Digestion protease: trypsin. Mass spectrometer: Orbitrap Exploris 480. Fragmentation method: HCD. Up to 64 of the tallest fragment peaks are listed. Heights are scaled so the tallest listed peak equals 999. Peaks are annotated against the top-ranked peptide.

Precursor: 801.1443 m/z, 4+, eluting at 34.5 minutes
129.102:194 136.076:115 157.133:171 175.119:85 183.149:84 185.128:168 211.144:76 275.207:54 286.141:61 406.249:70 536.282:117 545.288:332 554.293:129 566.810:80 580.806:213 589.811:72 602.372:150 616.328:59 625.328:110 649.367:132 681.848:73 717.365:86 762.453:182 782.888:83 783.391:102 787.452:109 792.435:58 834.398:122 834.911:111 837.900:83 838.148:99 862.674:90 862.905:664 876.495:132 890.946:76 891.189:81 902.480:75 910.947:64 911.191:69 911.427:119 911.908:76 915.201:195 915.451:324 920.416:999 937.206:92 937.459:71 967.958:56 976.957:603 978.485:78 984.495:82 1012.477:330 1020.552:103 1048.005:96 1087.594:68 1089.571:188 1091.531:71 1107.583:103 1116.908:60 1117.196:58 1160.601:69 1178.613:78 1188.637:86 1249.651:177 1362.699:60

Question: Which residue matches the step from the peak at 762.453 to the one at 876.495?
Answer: The peaks are 114.042 apart, matching asparagine (N) with residue mass 114.043.

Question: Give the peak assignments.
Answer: 129.102 (y1-H2O); 157.133 (internal-AL-CO); 185.128 (internal-AL); 275.207 (y2); 286.141 (b3); 406.249 (y3); 536.282 (b5); 545.288 (b11-H2O^2); 554.293 (b11^2); 580.806 (b12-H2O^2); 589.811 (b12^2); 602.372 (y5); 616.328 (b13-H2O^2); 625.328 (b13^2); 649.367 (b6); 681.848 (y12^2); 717.365 (y13^2); 762.453 (b7); 782.888 (y14^2); 783.391 (y14^2 13C); 787.452 (y7); 834.398 (y15^2); 862.905 (y16^2); 876.495 (b8); 902.480 (y8); 911.427 (b19-H2O^2); 911.908 (y17-NH3^2); 920.416 (y17^2); 967.958 (y18-H2O^2); 976.957 (y18^2); 1012.477 (y19^2); 1020.552 (b10); 1048.005 (y20^2); 1087.594 (y10); 1089.571 (b11-H2O); 1107.583 (b11); 1160.601 (b12-H2O); 1178.613 (b12); 1188.637 (y11); 1249.651 (b13); 1362.699 (y12)

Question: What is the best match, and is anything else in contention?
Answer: DGIIHLINSGSAALDGCMAC(+71.04)TGKDGQPVMKK
Confidence: 90%

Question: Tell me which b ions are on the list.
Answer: b3, b5, b6, b7, b8, b10, b11, b12 and b13.

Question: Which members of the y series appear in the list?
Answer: y2, y3, y5, y7, y8, y10, y11, y12, y13, y14, y15, y16, y17, y18, y19 and y20.

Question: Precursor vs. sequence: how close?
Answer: Calculated m/z: 801.1435; error: +1.0 ppm.